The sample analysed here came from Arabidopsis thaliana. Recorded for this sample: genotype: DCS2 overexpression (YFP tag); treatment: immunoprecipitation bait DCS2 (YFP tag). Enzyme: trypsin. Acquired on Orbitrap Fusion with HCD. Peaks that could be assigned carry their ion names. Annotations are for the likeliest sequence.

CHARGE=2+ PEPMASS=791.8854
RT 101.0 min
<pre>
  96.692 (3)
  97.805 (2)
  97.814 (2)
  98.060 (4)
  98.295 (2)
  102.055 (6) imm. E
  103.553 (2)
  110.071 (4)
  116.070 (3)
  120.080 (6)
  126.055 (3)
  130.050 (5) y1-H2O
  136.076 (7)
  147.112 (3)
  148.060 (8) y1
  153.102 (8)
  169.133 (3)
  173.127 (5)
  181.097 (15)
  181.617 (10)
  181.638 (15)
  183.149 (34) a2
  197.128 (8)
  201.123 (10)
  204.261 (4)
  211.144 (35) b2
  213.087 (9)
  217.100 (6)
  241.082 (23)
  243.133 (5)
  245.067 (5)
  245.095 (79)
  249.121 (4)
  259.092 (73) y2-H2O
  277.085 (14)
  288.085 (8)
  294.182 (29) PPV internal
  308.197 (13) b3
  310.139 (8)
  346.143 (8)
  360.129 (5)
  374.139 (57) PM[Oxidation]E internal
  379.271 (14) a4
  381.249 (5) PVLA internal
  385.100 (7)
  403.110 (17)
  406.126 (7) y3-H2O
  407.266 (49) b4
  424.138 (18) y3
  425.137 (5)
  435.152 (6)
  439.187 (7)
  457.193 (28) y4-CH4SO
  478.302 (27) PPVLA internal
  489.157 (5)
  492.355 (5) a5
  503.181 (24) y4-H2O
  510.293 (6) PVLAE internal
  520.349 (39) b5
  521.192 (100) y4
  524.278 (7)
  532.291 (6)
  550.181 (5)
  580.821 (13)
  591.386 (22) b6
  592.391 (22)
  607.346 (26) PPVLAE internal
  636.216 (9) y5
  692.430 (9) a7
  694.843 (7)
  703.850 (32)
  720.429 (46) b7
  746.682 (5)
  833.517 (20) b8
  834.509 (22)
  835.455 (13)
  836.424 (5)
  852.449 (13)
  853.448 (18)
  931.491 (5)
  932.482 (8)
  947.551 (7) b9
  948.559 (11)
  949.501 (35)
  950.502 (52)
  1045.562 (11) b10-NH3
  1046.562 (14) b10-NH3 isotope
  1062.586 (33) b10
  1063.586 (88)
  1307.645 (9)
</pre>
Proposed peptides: {"IPPVLAELNDPM[Oxidation]EE": 0.99}
Modified residues: oxidation on M12 | Monoisotopic mass: 1581.7596 Da | Error: -2.1 ppm | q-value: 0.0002 | Precursor neutral mass: 1581.756 Da | Order not fixed by the main ion series: I1-P2, M12-E13